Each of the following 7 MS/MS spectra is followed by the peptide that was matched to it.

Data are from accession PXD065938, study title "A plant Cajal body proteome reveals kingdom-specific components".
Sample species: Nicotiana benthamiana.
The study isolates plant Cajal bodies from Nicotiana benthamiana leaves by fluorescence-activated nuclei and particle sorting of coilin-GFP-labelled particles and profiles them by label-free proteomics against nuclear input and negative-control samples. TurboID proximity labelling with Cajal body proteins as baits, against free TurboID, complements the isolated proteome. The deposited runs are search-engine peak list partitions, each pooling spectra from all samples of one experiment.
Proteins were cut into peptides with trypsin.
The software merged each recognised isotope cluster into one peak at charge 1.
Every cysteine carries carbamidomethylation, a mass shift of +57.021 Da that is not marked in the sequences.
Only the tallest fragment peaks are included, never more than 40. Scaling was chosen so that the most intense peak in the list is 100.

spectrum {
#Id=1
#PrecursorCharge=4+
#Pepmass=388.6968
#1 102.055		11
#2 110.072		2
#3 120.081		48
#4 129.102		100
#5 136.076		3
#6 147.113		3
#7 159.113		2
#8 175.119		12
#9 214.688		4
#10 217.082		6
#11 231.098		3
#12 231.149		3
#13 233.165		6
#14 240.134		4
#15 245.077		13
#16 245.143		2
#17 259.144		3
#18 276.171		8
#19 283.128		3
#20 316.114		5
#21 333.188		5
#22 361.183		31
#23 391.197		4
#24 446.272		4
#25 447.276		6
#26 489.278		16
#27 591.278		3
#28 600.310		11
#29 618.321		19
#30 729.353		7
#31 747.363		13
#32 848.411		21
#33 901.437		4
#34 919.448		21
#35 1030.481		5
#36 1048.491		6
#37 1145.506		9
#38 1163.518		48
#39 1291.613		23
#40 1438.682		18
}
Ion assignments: imm(E) at 102.055, imm(F) at 120.081, y1 at 175.119, internal DE-CO at 217.082, internal TE at 231.098, a2 at 233.165, internal DE at 245.077, y4(2+) at 245.143, internal FK at 276.171, internal DEA at 316.114, y3 at 361.183, internal FKD at 391.197, y4 at 489.278, y5-H2O at 600.310, y5 at 618.321, y6-H2O at 729.353, y6 at 747.363, y7 at 848.411, y8-H2O at 901.437, y8 at 919.448, y9-H2O at 1030.481, y9 at 1048.491, y10-H2O at 1145.506, y10 at 1163.518, y11 at 1291.613, y12 at 1438.682
Suggested sequence: IFKDEATEEKGER
Assignment confidence: 99%
Alternatives: none close
Mass error: +0.3 ppm | Share of listed intensity explained: 72%

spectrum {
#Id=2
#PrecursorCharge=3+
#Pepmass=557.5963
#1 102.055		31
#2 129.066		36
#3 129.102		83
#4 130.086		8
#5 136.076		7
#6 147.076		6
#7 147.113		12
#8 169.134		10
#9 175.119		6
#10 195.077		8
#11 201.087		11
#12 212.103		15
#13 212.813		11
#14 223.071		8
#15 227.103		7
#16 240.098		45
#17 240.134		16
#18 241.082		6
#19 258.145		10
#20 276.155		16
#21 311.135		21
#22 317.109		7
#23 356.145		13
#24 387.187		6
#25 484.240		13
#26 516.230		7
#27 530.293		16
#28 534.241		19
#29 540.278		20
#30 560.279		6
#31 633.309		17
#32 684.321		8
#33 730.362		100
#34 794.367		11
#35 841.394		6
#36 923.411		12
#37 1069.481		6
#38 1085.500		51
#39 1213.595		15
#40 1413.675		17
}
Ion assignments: a1 at 102.055, y1-H2O at 129.102, y1-NH3 at 130.086, y1 at 147.113, internal AE at 201.087, internal PE at 227.103, b2-H2O at 240.098, b2-NH3 at 241.082, y2-H2O at 258.145, y2 at 276.155, b3-H2O at 311.135, internal PEE at 356.145, y3-H2O at 387.187, internal EKPE at 484.240, y4-H2O at 516.230, y4 at 534.241, y5 at 633.309, y6 at 730.362, b7-H2O at 794.367, y7-H2O at 841.394, b8-H2O at 923.411, y9 at 1085.500, y10 at 1213.595, y12 at 1413.675
Suggested sequence: EQAEKPEEPVEEEK
Assignment confidence: 99%
Alternatives: none close
Mass error: -0.7 ppm | Share of listed intensity explained: 74%

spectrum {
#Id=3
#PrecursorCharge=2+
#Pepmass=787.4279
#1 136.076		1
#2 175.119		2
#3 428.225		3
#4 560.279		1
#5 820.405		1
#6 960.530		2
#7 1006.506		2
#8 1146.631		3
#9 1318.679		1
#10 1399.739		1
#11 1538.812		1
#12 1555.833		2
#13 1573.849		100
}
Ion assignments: y1 at 175.119, b4 at 428.225, y9 at 960.530, y11 at 1146.631, y13 at 1318.679, b14 at 1399.739, parent at 1573.849
Suggested sequence: VRGDSVGGVVTCIVR
Assignment confidence: 90%
Alternatives: none close
Mass error: +0.4 ppm | Share of listed intensity explained: 93%

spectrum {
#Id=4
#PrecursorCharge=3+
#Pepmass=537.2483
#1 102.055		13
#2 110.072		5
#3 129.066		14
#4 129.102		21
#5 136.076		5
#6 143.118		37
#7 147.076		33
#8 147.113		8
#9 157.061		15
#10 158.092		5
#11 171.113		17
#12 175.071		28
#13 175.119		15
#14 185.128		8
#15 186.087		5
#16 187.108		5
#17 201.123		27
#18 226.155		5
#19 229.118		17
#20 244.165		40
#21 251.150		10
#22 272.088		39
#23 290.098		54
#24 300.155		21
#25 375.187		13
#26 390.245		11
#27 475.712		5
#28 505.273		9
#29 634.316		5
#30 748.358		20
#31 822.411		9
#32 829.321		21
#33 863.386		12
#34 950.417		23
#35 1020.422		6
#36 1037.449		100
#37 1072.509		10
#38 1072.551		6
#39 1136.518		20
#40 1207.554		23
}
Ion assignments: imm(E) at 102.055, internal AV-CO at 143.118, a2 at 147.076, b2-H2O at 157.061, y1-NH3 at 158.092, internal AV at 171.113, b2 at 175.071, y1 at 175.119, internal IA at 185.128, internal VS at 187.108, internal DI-CO at 201.123, internal DI at 229.118, b3-H2O at 272.088, b3 at 290.098, internal DIA at 300.155, y3 at 390.245, y8(2+) at 475.712, y4 at 505.273, y5 at 634.316, y6 at 748.358, y7 at 863.386, y8 at 950.417, y9-NH3 at 1020.422, y9 at 1037.449, y10 at 1136.518, y11 at 1207.554
Suggested sequence: SSDIAVSSDNEDSKR
Assignment confidence: 99%
Alternatives: none close
Mass error: +0.2 ppm | Share of listed intensity explained: 77%

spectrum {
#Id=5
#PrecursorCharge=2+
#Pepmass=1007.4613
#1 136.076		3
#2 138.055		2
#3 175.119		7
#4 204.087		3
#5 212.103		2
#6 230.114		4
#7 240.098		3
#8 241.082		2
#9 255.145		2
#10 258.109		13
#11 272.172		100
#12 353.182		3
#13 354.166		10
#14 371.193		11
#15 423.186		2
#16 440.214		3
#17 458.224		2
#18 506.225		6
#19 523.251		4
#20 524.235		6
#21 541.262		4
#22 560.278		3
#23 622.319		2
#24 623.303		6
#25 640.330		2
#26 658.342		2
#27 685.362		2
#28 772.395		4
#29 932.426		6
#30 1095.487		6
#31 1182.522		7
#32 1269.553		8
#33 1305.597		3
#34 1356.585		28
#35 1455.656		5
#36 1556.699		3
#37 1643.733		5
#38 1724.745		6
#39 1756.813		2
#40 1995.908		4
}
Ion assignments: imm(Y) at 136.076, y1 at 175.119, a2 at 230.114, b2-H2O at 240.098, b2-NH3 at 241.082, y2-NH3 at 255.145, b2 at 258.109, y2 at 272.172, b3-H2O at 353.182, b3-NH3 at 354.166, b3 at 371.193, b4-H2O at 440.214, b4 at 458.224, b5-H2O at 541.262, b6-H2O at 640.330, b6 at 658.342, y6 at 685.362, y7 at 772.395, y8 at 932.426, y9 at 1095.487, y10 at 1182.522, y11 at 1269.553, y12 at 1356.585, y13 at 1455.656, y14 at 1556.699, y15 at 1643.733, b16-H2O at 1724.745, y16 at 1756.813
Suggested sequence: QELSTVSSSYCSGQLDPR
Assignment confidence: 99%
Alternatives: none close
Mass error: -1.4 ppm | Share of listed intensity explained: 85%

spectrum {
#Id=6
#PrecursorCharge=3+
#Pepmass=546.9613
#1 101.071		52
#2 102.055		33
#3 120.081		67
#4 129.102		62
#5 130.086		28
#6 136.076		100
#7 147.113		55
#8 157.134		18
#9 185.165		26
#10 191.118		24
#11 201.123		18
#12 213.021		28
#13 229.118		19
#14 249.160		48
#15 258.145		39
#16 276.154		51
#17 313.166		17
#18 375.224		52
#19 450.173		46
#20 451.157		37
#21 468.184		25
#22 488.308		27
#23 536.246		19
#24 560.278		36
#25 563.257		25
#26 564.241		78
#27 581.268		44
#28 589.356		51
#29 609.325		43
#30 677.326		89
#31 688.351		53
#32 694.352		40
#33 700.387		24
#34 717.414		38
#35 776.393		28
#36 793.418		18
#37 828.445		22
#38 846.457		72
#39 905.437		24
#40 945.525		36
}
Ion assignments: a1 at 101.071, imm(E) at 102.055, y1-H2O at 129.102, y1-NH3 at 130.086, y1 at 147.113, internal VE-CO at 201.123, internal VE at 229.118, y2-H2O at 258.145, y2 at 276.154, y3 at 375.224, b4-H2O at 450.173, b4-NH3 at 451.157, b4 at 468.184, y4 at 488.308, b5-H2O at 563.257, b5-NH3 at 564.241, b5 at 581.268, y5 at 589.356, b6-NH3 at 677.326, b6 at 694.352, y6-NH3 at 700.387, y6 at 717.414, b7-NH3 at 776.393, b7 at 793.418, y7-H2O at 828.445, y7 at 846.457, b8-NH3 at 905.437, y8 at 945.525
Suggested sequence: QSDHILVEQTLVEK
Assignment confidence: 99%
Alternatives: none close
Mass error: -0.2 ppm | Share of listed intensity explained: 70%

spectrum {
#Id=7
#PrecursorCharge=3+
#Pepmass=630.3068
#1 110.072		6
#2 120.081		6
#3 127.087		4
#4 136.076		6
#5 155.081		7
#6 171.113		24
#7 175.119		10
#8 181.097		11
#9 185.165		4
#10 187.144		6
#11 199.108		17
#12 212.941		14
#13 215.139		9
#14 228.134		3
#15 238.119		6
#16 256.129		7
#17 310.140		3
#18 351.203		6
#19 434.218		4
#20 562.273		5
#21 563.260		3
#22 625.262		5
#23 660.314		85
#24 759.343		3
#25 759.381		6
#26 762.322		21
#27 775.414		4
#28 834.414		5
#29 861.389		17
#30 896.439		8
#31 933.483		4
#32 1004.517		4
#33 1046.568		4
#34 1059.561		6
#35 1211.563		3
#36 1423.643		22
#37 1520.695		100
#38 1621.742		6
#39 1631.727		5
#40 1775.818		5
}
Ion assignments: imm(H) at 110.072, internal GP-CO at 127.087, internal GP at 155.081, b2 at 171.113, y1 at 175.119, internal PT-H2O at 181.097, internal PT at 199.108, internal GPT-H2O at 238.119, internal GPT at 256.129, internal PPD at 310.140, b4-H2O at 351.203, y3 at 434.218, y4 at 563.260, internal PPDWE at 625.262, y5 at 660.314, y6 at 759.381, internal PPDWEH at 762.322, y7 at 896.439, y9 at 1211.563, y11 at 1423.643, y12 at 1520.695, y13 at 1621.742, y15 at 1775.818
Suggested sequence: LGPTPPDWEHVPEVCR
Assignment confidence: 99%
Alternatives: none close
Mass error: +2.5 ppm | Share of listed intensity explained: 78%